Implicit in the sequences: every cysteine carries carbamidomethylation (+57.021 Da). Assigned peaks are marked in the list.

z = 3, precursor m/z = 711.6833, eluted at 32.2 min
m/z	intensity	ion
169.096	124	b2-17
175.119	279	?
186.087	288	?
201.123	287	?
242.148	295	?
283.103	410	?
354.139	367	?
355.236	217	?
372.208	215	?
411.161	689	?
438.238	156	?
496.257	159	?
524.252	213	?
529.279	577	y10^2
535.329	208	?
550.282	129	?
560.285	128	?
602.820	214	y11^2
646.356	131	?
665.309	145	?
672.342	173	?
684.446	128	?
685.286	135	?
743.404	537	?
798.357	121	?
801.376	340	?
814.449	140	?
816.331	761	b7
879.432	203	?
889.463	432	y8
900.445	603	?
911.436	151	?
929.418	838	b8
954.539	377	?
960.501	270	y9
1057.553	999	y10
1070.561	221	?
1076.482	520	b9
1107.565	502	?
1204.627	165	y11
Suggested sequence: KGEEENEIFPAGDQSEILK (0.90)
PTMs: none
Elemental formula: C92H145N23O35
Theoretical neutral mass: 2132.0273 Da
Precursor error: +0.3 ppm
Bond coverage: 5 of 18
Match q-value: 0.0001

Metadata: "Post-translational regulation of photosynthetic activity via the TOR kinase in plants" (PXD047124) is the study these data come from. The sample comes from Nicotiana benthamiana. The sample: material: leaf; treatment: biotin labelling; time: 2 h; extract: streptavidin enrichment of biotinylated proteins. enzyme=trypsin. The instrument was Q Exactive, and the fragmentation method was HCD.